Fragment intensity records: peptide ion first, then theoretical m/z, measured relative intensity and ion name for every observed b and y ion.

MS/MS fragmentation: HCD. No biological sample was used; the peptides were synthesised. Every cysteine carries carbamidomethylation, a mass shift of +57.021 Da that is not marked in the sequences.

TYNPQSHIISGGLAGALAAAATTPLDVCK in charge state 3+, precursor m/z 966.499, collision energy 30
136.0755,"4" Y immonium
147.1128,"8" y_1+
265.1183,"5" b_2+
307.1435,"41" y_2+
379.1612,"5" b_3+
406.2119,"15" y_3+
521.2388,"17" y_4+
628.3069,"5" b_12++
684.8489,"7" b_13++
720.3675,"18" b_14++
731.3756,"100" y_6+
748.8782,"39" b_15++
784.3968,"72" b_16++
832.4233,"58" y_7+
840.9388,"30" b_17++
876.4574,"32" b_18++
911.9760,"12" b_19++
933.4710,"71" y_8+
941.4476,"6" b_8+
947.4945,"12" b_20++
1004.5081,"74" y_9+
1054.5316,"23" b_9+
1075.5452,"61" y_10+
1141.5636,"6" b_10+
1146.5823,"59" y_11+
1217.6195,"29" y_12+
1255.6066,"7" b_12+
1330.7035,"12" y_13+
1368.6907,"14" b_13+
1439.7278,"8" b_14+
1567.7864,"16" b_16+

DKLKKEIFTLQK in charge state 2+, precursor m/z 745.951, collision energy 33
147.1128,"96" y_1+
244.1292,"100" b_2+
275.1714,"75" y_2+
357.2133,"85" b_3+
388.2554,"35" y_3+
485.3082,"25" b_4+
489.3031,"41" y_4+
552.3266,"22" b_9++
567.8477,"16" y_9++
608.8687,"26" b_10++
613.4032,"19" b_5+
624.3897,"32" y_10++
636.3715,"43" y_5+
672.8979,"28" b_11++
688.4372,"59" y_11++
742.4457,"16" b_6+
749.4556,"33" y_6+
855.5298,"27" b_7+
878.4982,"53" y_7+
1002.5983,"28" b_8+
1006.5931,"93" y_8+
1103.6459,"21" b_9+
1134.6881,"53" y_9+
1216.7300,"27" b_10+
1247.7722,"21" y_10+
1344.7886,"10" b_11+

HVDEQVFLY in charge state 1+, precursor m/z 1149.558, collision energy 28
237.1346,"25" b_2+
352.1616,"16" b_3+
442.2336,"1" y_3+
481.2041,"23" b_4+
609.2627,"62" b_5+
708.3311,"100" b_6+
855.3995,"87" b_7+
968.4836,"88" b_8+

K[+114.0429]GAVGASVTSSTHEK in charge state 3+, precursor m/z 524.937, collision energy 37
147.1128,"4" y_1+
276.1554,"7" y_2+
300.1666,"5" b_2+
301.1506,"2" y_5++
343.1850,"2" b_7++
344.6667,"7" y_6++
371.2037,"21" b_3+
395.1905,"9" y_7++
413.2143,"25" y_3+
470.2722,"23" b_4+
488.2407,"1" y_9++
527.2936,"18" b_5+
598.3307,"29" b_6+
601.2940,"30" y_5+
649.3284,"4" b_13++
685.3628,"56" b_7+
688.3260,"69" y_6+
784.4312,"8" b_8+
789.3737,"100" y_7+
888.4421,"11" y_8+
975.4742,"7" y_9+
1046.5112,"1" y_10+
1103.5327,"3" y_11+

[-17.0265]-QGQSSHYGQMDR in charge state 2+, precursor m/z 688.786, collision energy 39
169.0608,"16" b_2+
175.1190,"70" y_1+
290.1459,"10" y_2+
297.1194,"68" b_3+
384.1514,"6" b_4+
421.1864,"12" y_3+
453.6980,"16" y_7++
497.2140,"6" y_8++
540.7300,"4" y_9++
549.2449,"10" y_4+
606.2664,"90" y_5+
608.2423,"19" b_6+
769.3298,"100" y_6+
828.3271,"7" b_8+
906.3887,"26" y_7+
956.3857,"6" b_9+
993.4207,"17" y_8+
1080.4528,"9" y_9+

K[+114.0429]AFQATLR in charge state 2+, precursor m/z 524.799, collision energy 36
175.1190,"20" y_1+
288.2030,"4" y_2+
314.1823,"10" b_2+
389.2507,"10" y_3+
460.2878,"22" y_4+
588.3464,"26" y_5+
660.3464,"5" b_5+
735.4148,"100" y_6+
806.4519,"65" y_7+

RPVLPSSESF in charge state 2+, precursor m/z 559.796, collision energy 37
166.0863,"100" y_1+
253.1183,"64" y_2+
254.1611,"5" b_2+
282.1868,"3" b_5++
353.2296,"15" b_3+
466.3136,"79" b_4+
563.3664,"2" b_5+
650.3984,"25" b_6+
653.2777,"4" y_6+
737.4304,"28" b_7+
866.4730,"53" b_8+
953.5051,"12" b_9+

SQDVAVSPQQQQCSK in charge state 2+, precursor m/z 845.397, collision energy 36
147.1128,"2" y_1+
216.0979,"44" b_2+
234.1448,"7" y_2+
331.1248,"100" b_3+
394.1755,"15" y_3+
430.1932,"15" b_4+
501.2303,"15" b_5+
502.2349,"7" y_8++
522.2341,"16" y_4+
600.2988,"4" b_6+
650.2927,"16" y_5+
778.3512,"15" y_6+
906.4098,"5" y_7+
1003.4626,"62" y_8+
1090.4946,"56" y_9+
1189.5630,"18" y_10+
1260.6001,"15" y_11+
1359.6686,"2" y_12+
1474.6954,"3" y_13+